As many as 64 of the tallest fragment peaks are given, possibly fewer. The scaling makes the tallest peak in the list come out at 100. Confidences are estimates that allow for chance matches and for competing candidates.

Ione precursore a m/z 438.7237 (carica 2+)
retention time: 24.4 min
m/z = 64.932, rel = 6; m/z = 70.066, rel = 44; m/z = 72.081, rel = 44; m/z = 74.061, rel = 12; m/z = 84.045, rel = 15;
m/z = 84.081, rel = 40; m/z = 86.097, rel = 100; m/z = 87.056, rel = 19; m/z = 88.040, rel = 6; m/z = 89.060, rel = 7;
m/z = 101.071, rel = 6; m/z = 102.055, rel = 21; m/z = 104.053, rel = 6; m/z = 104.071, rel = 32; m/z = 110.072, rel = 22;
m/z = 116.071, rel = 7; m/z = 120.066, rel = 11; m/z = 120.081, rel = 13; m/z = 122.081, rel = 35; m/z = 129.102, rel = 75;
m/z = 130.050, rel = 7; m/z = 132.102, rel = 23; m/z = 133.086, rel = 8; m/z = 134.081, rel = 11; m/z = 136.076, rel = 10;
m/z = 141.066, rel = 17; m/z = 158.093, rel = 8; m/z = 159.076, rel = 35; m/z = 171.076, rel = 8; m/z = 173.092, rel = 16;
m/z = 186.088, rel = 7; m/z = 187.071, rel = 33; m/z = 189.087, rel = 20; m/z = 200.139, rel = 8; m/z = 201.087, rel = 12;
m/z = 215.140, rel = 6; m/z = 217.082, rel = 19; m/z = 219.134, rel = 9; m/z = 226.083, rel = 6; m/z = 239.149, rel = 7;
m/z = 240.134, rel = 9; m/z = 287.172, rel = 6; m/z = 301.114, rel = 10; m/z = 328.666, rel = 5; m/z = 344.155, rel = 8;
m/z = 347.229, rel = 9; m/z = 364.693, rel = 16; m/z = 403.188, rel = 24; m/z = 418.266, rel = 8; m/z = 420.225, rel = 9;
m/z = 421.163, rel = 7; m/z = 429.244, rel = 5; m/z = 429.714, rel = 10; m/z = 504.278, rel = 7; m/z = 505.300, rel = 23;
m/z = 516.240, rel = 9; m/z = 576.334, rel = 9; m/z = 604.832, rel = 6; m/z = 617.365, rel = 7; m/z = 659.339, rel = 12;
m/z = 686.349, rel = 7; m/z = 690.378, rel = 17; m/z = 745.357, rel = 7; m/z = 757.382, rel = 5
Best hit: GENASAKSL (confident, 99%)
Modified residues: none
Molecular formula: C35H61N11O15
Calculated monoisotopic mass: 875.4349 Da
Precursor error: -2.3 ppm
Bonds covered: 7 of 8
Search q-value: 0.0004
From protein: CAP-Gly domain-containing linker protein 1 (CLIP1, P30622)
Residues: 1261-1269
Order not shown by the fragments: G1-E2
Interpreted peaks:
m/z = 64.932, rel = 6, ion = unknown; m/z = 70.066, rel = 44, ion = unknown; m/z = 72.081, rel = 44, ion = unknown; m/z = 74.061, rel = 12, ion = unknown; m/z = 84.045, rel = 15, ion = imm E-H2O;
m/z = 84.081, rel = 40, ion = imm K-NH3; m/z = 86.097, rel = 100, ion = imm L/I; m/z = 87.056, rel = 19, ion = imm N; m/z = 88.040, rel = 6, ion = unknown; m/z = 89.060, rel = 7, ion = unknown;
m/z = 101.071, rel = 6, ion = unknown; m/z = 102.055, rel = 21, ion = imm E; m/z = 104.053, rel = 6, ion = unknown; m/z = 104.071, rel = 32, ion = unknown; m/z = 110.072, rel = 22, ion = unknown;
m/z = 116.071, rel = 7, ion = unknown; m/z = 120.066, rel = 11, ion = unknown; m/z = 120.081, rel = 13, ion = unknown; m/z = 122.081, rel = 35, ion = unknown; m/z = 129.102, rel = 75, ion = unknown;
m/z = 130.050, rel = 7, ion = unknown; m/z = 132.102, rel = 23, ion = y1; m/z = 133.086, rel = 8, ion = unknown; m/z = 134.081, rel = 11, ion = unknown; m/z = 136.076, rel = 10, ion = unknown;
m/z = 141.066, rel = 17, ion = unknown; m/z = 158.093, rel = 8, ion = unknown; m/z = 159.076, rel = 35, ion = a2; m/z = 171.076, rel = 8, ion = unknown; m/z = 173.092, rel = 16, ion = unknown;
m/z = 186.088, rel = 7, ion = unknown; m/z = 187.071, rel = 33, ion = b2; m/z = 189.087, rel = 20, ion = unknown; m/z = 200.139, rel = 8, ion = unknown; m/z = 201.087, rel = 12, ion = unknown;
m/z = 215.140, rel = 6, ion = unknown; m/z = 217.082, rel = 19, ion = unknown; m/z = 219.134, rel = 9, ion = y2; m/z = 226.083, rel = 6, ion = unknown; m/z = 239.149, rel = 7, ion = unknown;
m/z = 240.134, rel = 9, ion = unknown; m/z = 287.172, rel = 6, ion = int SAK; m/z = 301.114, rel = 10, ion = b3; m/z = 328.666, rel = 5, ion = unknown; m/z = 344.155, rel = 8, ion = int NASA;
m/z = 347.229, rel = 9, ion = y3; m/z = 364.693, rel = 16, ion = unknown; m/z = 403.188, rel = 24, ion = unknown; m/z = 418.266, rel = 8, ion = y4; m/z = 420.225, rel = 9, ion = unknown;
m/z = 421.163, rel = 7, ion = unknown; m/z = 429.244, rel = 5, ion = unknown; m/z = 429.714, rel = 10, ion = unknown; m/z = 504.278, rel = 7, ion = unknown; m/z = 505.300, rel = 23, ion = y5;
m/z = 516.240, rel = 9, ion = unknown; m/z = 576.334, rel = 9, ion = y6; m/z = 604.832, rel = 6, ion = unknown; m/z = 617.365, rel = 7, ion = unknown; m/z = 659.339, rel = 12, ion = unknown;
m/z = 686.349, rel = 7, ion = unknown; m/z = 690.378, rel = 17, ion = y7; m/z = 745.357, rel = 7, ion = unknown; m/z = 757.382, rel = 5, ion = unknown

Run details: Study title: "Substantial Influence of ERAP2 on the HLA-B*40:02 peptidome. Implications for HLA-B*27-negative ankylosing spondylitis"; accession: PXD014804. Species sampled: Homo sapiens. Recorded for this sample: strain: HMy2.C1R transfected with HLA-B*40:02; material: B lymphoblastoid cells; extract: HLA class I-bound peptides (W6/32 immunoaffinity, acid elution). No protease was used to prepare these peptides. The instrument in this experiment was Q Exactive; ions were fragmented by HCD.